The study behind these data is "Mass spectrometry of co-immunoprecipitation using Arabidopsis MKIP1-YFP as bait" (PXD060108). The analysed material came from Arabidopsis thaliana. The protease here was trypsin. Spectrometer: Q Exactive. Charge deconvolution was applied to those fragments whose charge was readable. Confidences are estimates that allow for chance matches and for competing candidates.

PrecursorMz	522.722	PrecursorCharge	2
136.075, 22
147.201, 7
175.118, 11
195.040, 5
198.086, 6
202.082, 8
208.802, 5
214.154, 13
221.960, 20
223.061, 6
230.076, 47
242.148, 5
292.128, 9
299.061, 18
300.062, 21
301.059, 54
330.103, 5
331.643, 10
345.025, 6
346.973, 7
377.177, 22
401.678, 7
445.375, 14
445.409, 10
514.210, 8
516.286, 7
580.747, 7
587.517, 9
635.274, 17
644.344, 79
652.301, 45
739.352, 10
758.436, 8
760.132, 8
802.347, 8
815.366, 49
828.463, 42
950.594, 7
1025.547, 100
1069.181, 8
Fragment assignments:
m/z 175.12: y1+ +R
m/z 377.18: y3+ +SD
m/z 652.30: y5+ +QF
m/z 815.37: y6+ +Y
m/z 230.08: b2+ +DN
m/z 635.27: y5-NH3+
m/z 202.08: a2+
m/z 514.21: precursor-NH3++
m/z 136.08: imm Y
Top candidate: DNYQFSDR (98%)
PTMs: none
Matched intensity: 31%
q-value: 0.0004
Observed mass: 1043.429 Da